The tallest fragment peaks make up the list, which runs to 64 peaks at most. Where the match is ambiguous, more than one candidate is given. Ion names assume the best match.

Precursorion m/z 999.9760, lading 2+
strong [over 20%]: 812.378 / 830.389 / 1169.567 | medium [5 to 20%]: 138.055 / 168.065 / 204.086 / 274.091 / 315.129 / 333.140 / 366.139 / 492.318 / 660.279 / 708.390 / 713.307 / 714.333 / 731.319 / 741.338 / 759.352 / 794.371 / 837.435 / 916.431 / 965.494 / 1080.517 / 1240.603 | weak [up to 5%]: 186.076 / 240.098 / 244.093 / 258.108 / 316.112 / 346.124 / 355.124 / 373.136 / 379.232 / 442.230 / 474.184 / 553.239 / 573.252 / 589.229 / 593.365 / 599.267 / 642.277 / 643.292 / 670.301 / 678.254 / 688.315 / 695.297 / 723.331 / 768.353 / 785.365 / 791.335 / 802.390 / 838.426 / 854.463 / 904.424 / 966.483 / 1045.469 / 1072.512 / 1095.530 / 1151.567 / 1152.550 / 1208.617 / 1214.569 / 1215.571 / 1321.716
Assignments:
| m/z | ion |
|---|---|
| 333.14 | y3 +QDA |
| 678.25 | y6 +TDE |
| 791.34 | y7 +L |
| 904.42 | y8 +L |
| 1072.51 | y10 +PA |
| 1169.57 | y11 +P |
| 1240.60 | y12 +A |
| 688.32 | b7 |
| 759.35 | b8 +A |
| 830.39 | b9 +A |
| 1095.53 | b12 +PPA |
| 1208.62 | b13 +L |
| 315.13 | y3-H2O |
| 316.11 | y3-NH3 |
| 1151.57 | y11-H2O |
| 1152.55 | y11-NH3 |
| 599.27 | b6-H2O |
| 670.30 | b7-H2O |
| 741.34 | b8-H2O |
| 812.38 | b9-H2O |
| 802.39 | a9 |
| 240.10 | internal EQ-H2O |
| 244.09 | internal QD |
| 258.11 | internal EQ |
| 346.12 | internal TDE |
| 355.12 | internal DEQ-H2O |
| 373.14 | internal DEQ |
| 379.23 | internal PPAL |
| 474.18 | internal TDEQ |
| 492.32 | internal PPALL |
| 593.37 | internal PPALLT |
Possible peptides:
1) VGTTEEAAAPPALLTDEQDA - 0.90
Modifications: none
Formula: C84H135N21O35
Theoretical neutral mass: 1997.9429 Da
Error: -2.7 ppm
Organism: Homo sapiens
Precursor neutral mass: 1997.937 Da

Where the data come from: Organism: Homo sapiens. The sample: strain: HEK293T; material: TRIM72-bound microvesicle fraction (size exclusion chromatography); genotype: overexpression of 2xStrep-tagged human TRIM72; time: 48 h after transfection; extract: streptactin affinity purification and size exclusion fraction, FASP digest. Digest: trypsin. How were the spectra acquired? On Q Exactive, using HCD.